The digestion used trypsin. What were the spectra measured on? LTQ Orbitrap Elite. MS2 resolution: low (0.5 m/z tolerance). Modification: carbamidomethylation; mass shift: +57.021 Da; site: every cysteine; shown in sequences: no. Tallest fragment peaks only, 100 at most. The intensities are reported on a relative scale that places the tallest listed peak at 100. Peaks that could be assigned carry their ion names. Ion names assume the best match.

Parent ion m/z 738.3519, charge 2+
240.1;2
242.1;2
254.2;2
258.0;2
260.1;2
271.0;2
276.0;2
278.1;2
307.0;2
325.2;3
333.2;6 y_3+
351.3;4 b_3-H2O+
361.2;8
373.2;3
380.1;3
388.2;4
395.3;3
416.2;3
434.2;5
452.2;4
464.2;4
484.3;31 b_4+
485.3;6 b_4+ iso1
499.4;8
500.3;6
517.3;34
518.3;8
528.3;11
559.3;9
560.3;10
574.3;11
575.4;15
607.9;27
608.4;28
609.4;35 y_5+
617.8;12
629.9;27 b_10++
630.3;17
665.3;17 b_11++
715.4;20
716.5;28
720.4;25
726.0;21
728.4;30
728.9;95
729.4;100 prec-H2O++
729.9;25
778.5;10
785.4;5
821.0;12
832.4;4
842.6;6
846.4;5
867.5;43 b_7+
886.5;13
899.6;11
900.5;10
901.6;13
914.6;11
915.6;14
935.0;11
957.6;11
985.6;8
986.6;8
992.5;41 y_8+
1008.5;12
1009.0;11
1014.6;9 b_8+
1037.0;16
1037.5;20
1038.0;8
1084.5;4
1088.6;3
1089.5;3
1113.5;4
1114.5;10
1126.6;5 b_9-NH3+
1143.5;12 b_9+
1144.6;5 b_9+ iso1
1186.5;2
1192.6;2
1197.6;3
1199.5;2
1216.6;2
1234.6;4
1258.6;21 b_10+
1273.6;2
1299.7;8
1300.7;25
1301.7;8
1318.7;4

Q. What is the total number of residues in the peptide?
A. 12 residues in total.

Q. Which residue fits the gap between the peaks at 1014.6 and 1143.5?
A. The gap is 128.9, which matches glutamate (E), residue mass 129.0.

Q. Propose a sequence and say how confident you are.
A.
1) RLVDMHDFEDAK (90%)

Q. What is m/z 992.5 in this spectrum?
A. The ion y_8+ gives the peak at m/z 992.5; it corresponds to the last 8 residues (MHDFEDAK), charge 1+.

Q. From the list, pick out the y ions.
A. y3, y5 and y8.

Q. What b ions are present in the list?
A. b4, b7, b8, b9, b10 and b11.